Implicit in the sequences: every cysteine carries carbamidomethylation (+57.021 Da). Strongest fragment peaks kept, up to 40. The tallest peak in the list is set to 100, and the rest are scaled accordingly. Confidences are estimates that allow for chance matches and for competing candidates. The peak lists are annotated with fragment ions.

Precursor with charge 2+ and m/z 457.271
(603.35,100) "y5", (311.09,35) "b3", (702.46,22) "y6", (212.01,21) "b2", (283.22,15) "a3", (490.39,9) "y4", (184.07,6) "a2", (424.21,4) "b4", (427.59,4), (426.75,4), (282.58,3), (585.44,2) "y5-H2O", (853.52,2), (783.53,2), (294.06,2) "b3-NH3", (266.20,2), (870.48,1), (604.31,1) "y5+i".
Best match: [Delta:H(2)C(2)]-NAVIETLK, probability 35%
Measured neutral mass: 912.527 Da

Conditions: The sample derives from Bacillus subtilis subsp. subtilis str. 168. Conditions of this sample: strain: 168; material: cells; medium: LB; extract: anti-FLAG affinity pull-down, in-gel tryptic digest. The digest was prepared with trypsin. Instrument: Q Exactive Plus. The fragment scans are low resolution (about ±0.5 m/z).